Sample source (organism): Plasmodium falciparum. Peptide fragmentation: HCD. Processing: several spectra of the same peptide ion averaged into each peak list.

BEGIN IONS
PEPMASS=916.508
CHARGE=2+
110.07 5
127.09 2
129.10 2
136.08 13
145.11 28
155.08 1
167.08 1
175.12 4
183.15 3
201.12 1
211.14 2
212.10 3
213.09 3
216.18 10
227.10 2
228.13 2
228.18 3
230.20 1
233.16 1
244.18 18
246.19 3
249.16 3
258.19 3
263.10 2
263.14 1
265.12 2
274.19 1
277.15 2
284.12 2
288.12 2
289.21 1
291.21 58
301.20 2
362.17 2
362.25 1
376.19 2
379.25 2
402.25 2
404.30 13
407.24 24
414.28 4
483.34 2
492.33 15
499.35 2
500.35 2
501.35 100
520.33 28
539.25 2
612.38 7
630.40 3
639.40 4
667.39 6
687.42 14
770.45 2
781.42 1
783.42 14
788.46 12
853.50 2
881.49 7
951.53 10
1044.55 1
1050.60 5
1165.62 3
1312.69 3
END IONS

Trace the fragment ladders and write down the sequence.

Precursor m/z = 916.508, charge = 2+, neutral mass = 1831.001 Da.

y series, read from the C-terminus, beginning at water plus a proton (19.018):
y1 291.21: +272.19 = K(+144.10)
y2 404.30: +113.09 = L/I
y3 501.35: +97.05 = P
y4 630.40: +129.05 = E
y5 687.42: +57.02 = G
y6 788.46: +101.04 = T
y7 951.53: +163.07 = Y
y8 1050.60: +99.07 = V
y9 1165.62: +115.02 = D
y10 1312.69: +147.07 = F
Spacing between the final y ion and MH+: 519.32 = a gap, perhaps C + K(+144.10), after taking off the terminal +144.10

The b ions, taken from the N-terminus, build up from a proton (1.007):
b1 244.18: +243.17 = V with the terminal +144.10
b2 407.24: +163.06 = Y
b3 520.33: +113.09 = L/I
b4 667.39: +147.06 = F
b6 881.49: +214.10 = a gap, perhaps D + V
b7 1044.55: +163.06 = Y

The matching peptide is (+144.10)-VYLFDVYTGEPLK(+144.10); 1831.001 Da is its calculated mass. The steps do not tell L from I, so the letters chosen there are not shown by the ladders.

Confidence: 99%
Assignments:
mz,ion
136.08,Imm-Y
145.11,whole tag
183.15,int(PL-28)
211.14,int(PL)
216.18,a1
227.10,int(EP)
244.18,b1
249.16,int(YL-28)
263.10,int(FD)
263.14,int(VY)
265.12,int(YT)
274.19,y1-17
277.15,int(YL)
284.12,int(GEP)
288.12,int(TGE)
291.21,y1
362.17,int(FDV)
376.19,int(LFD)
379.25,a2
404.30,y2
407.24,b2
483.34,y3-18
492.33,a3
501.35,y3
520.33,b3
539.25,int(YLFD)
612.38,y4-18
630.40,y4
639.40,a4
667.39,b4
687.42,y5
770.45,y6-18
788.46,y6
853.50,a6
881.49,b6
951.53,y7
1044.55,b7
1050.60,y8
1165.62,y9
1312.69,y10